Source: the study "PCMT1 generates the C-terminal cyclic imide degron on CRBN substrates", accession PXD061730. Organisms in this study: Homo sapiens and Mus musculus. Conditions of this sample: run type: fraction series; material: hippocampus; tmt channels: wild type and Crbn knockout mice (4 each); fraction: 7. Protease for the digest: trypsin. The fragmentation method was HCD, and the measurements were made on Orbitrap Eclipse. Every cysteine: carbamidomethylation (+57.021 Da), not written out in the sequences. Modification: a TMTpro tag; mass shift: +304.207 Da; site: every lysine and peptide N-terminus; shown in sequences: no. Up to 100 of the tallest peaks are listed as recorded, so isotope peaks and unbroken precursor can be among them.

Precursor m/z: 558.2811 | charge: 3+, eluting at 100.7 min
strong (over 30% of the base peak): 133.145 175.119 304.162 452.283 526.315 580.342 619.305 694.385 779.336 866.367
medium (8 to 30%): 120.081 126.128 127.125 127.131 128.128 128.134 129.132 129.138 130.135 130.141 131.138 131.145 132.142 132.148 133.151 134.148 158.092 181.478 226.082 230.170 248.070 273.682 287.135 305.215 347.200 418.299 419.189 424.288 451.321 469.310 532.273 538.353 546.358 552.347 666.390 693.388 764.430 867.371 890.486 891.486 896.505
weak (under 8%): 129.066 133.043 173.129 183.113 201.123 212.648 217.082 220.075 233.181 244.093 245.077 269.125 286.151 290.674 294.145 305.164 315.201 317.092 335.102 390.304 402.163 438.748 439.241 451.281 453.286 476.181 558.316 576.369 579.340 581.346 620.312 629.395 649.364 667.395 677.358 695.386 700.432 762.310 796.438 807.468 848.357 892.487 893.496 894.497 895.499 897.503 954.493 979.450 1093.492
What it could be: {"FQNLSCSLDER": "very high, 99%"}
Chemical formula: C64[13C]7H114N18[15N]2O24S
Precursor mass error: +0.2 ppm
Share of listed intensity explained: 76%
Bond coverage: 10 of 10
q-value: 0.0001
Neutral mass: 1671.821 Da
Marked peaks: 120.081 [imm F] | 126.128 [tag reporter] | 127.125 [tag reporter] | 127.131 [tag reporter] | 128.128 [tag reporter] | 128.134 [tag reporter] | 129.132 [tag reporter] | 129.138 [tag reporter] | 130.135 [tag reporter] | 130.141 [tag reporter] | 131.138 [tag reporter] | 131.145 [tag reporter] | 132.142 [tag reporter] | 132.148 [tag reporter] | 133.043 [imm C(cam)] | 133.145 [tag reporter] | 133.151 [tag reporter] | 134.148 [tag reporter] | 158.092 [y1-NH3] | 173.129 [int. LS-CO] | 175.119 [y1] | 183.113 [int. LS-H2O] | 201.123 [int. LS] | 217.082 [int. DE-CO] | 220.075 [int. SC-CO] | 245.077 [int. DE] | 248.070 [int. SC] | 286.151 [y2-H2O] | 287.135 [y2-NH3] | 304.162 [y2] | 305.164 [y2 M+1] | 305.215 [whole tag] | 317.092 [int. SCS-H2O] | 335.102 [int. SCS] | 402.163 [y3-NH3] | 419.189 [y3] | 424.288 [a1] | 452.283 [b1] | 453.286 [b1 M+1] | 476.181 [int. CSLD] | 532.273 [y4] | 552.347 [a2] | 580.342 [b2] | 581.346 [b2 M+1] | 619.305 [y5] | 620.312 [y5 M+1] | 666.390 [a3] | 667.395 [a3 M+1] | 677.358 [b3-NH3] | 694.385 [b3] | 695.386 [b3 M+1] | 762.310 [y6-NH3] | 779.336 [y6] | 807.468 [b4] | 848.357 [y7-H2O] | 866.367 [y7] | 867.371 [y7 M+1] | 894.497 [b5] | 895.499 [b5 M+1] | 979.450 [y8] | 1093.492 [y9]